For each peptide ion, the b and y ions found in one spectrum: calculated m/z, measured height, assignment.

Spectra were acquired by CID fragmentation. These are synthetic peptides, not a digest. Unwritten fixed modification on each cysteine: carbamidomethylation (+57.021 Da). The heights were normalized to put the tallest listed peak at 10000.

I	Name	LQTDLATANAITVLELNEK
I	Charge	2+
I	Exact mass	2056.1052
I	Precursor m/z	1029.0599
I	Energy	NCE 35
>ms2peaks
343.198(341) [b3+] 390.198(795) [y3+] 458.225(568) [b4+] 503.282(1250) [y4+]
529.808(341) [y9++] 571.309(795) [b5+] 622.348(227) [y11++] 632.325(2727) [y5+]
642.346(1136) [b6+] 657.867(341) [y12++] 708.391(454) [y13++] 743.393(795) [b7+]
745.409(5229) [y6+] 800.451(227) [y15++] 814.430(1364) [b8+] 844.477(2159) [y7+]
908.489(1704) [y17++] 928.473(1591) [b9+] 945.525(6362) [y8+] 972.518(1818) [y18++]
999.511(2954) [b10+] 1058.609(3523) [y9+] 1112.595(10000) [b11+] 1129.646(2046) [y10+]
1213.642(795) [b12+] 1243.689(5796) [y11+] 1312.711(1023) [b13+] 1314.726(3635) [y12+]
1415.774(5566) [y13+] 1425.795(568) [b14+] 1486.811(3296) [y14+] 1554.837(454) [b15+]
1599.895(682) [y15+] 1667.921(454) [b16+] 1714.922(568) [y16+] 1781.964(341) [b17+]
1815.970(1136) [y17+] 1911.007(341) [b18+]
END

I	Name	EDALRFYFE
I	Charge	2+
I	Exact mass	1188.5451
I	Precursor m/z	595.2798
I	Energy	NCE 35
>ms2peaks
245.077(428) [b2+] 295.129(10000) [y2+] 316.114(428) [b3+] 429.198(428) [b4+]
448.219(428) [b7++] 458.192(1714) [y3+] 473.245(571) [y7++] 521.753(5859) [b8++]
530.759(428) [y8++] 585.299(1714) [b5+] 605.261(1571) [y4+] 732.367(1571) [b6+]
761.362(4143) [y5+] 874.446(1143) [y6+] 895.431(8286) [b7+] 945.483(1428) [y7+]
1042.499(5859) [b8+]
END

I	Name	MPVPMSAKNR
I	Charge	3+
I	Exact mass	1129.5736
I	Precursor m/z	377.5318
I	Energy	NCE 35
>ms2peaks
328.169(200) [b3+] 402.213(2000) [y7++] 451.747(800) [y8++] 500.274(10000) [y9++]
803.419(300) [y7+]
END

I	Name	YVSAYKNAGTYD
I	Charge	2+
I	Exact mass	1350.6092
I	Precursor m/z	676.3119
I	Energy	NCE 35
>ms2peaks
263.139(2500) [b2+] 297.108(2400) [y2+] 350.171(600) [b3+] 356.687(300) [b6++]
398.156(400) [y3+] 413.708(600) [b7++] 421.208(400) [b4+] 449.227(500) [b8++]
455.177(900) [y4+] 466.211(600) [y8++] 477.738(200) [b9++] 501.730(200) [y9++]
526.214(1600) [y5+] 528.261(1600) [b10++] 545.246(2700) [y10++] 584.271(1899) [b5+]
594.780(500) [y11++] 609.793(10000) [b11++] 640.257(2400) [y6+] 712.366(400) [b6+]
768.352(2300) [y7+] 826.409(400) [b7+] 897.446(2200) [b8+] 931.416(3401) [y8+]
954.468(800) [b9+] 1002.453(1300) [y9+] 1055.516(3799) [b10+] 1089.485(9600) [y10+]
1188.553(200) [y11+] 1218.579(100) [b11+]
END

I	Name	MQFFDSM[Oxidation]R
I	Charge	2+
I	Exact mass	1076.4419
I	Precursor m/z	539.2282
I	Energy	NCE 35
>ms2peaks
260.106(3799) [b2+] 407.175(1801) [b3+] 409.186(1000) [y3+] 473.708(700) [y7++]
524.213(1100) [y4+] 554.243(200) [b4+] 669.270(500) [b5+] 671.282(2900) [y5+]
818.350(10000) [y6+] 903.338(100) [b7+] 946.409(400) [y7+]
END

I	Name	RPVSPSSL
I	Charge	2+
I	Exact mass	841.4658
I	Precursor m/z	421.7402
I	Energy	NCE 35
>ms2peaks
132.102(2262) [y1+] 219.134(5596) [y2+] 220.634(476) [b4++] 254.161(8691) [b2+]
269.161(357) [b5++] 306.166(1190) [y3+] 312.677(952) [b6++] 356.193(10000) [b7++]
403.219(238) [y4+] 440.262(238) [b4+] 537.314(3572) [b5+] 589.319(8213) [y6+]
624.346(5835) [b6+] 686.372(238) [y7+] 711.378(7856) [b7+]
END

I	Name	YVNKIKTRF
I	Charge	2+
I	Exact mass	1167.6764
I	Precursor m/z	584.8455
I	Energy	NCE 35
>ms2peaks
253.142(122) [b4++] 263.139(1708) [b2+] 276.169(366) [y4++] 322.187(610) [y2+]
373.732(854) [b6++] 377.182(1464) [b3+] 396.758(732) [y6++] 423.235(4268) [y3+]
424.255(732) [b7++] 453.780(7925) [y7++] 502.306(7681) [b8++] 503.314(3049) [y8++]
505.277(1464) [b4+] 551.330(9390) [y4+] 618.361(4023) [b5+] 664.414(10000) [y5+]
746.456(854) [b6+] 792.509(2439) [y6+] 847.504(122) [b7+] 906.552(4390) [y7+]
1003.605(244) [b8+]
END

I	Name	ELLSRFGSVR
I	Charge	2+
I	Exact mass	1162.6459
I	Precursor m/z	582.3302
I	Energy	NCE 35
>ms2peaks
175.119(700) [y1+] 243.134(500) [b2+] 274.187(300) [y2+] 356.218(100) [b3+]
361.219(400) [y3+] 373.713(300) [b6++] 402.224(200) [b7++] 404.725(300) [y7++]
418.241(1300) [y4+] 443.250(300) [b4+] 445.740(300) [b8++] 461.267(800) [y8++]
495.274(400) [b9++] 517.809(10000) [y9++] 565.309(3999) [y5+] 599.351(600) [b5+]
721.410(400) [y6+] 746.420(300) [b6+] 803.441(200) [b7+] 808.442(200) [y7+]
890.473(500) [b8+] 921.526(200) [y8+] 989.541(2100) [b9+]
END

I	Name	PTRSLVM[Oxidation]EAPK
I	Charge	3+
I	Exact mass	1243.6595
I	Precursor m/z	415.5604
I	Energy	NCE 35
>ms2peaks
147.113(1250) [y1+] 199.108(417) [b2+] 244.166(1666) [y2+] 278.166(2500) [b5++]
296.144(833) [y5++] 315.203(2084) [y3+] 327.700(2917) [b6++] 345.678(833) [y6++]
355.209(3750) [b3+] 401.218(3333) [b7++] 402.220(3333) [y7++] 442.241(417) [b4+]
444.245(2500) [y4+] 445.736(833) [y8++] 465.739(4167) [b8++] 501.258(6665) [b9++]
523.787(4167) [y9++] 549.784(1666) [b10++] 555.325(3333) [b5+] 574.311(10000) [y10++]
591.281(4167) [y5+] 654.393(1666) [b6+] 690.349(417) [y6+]
END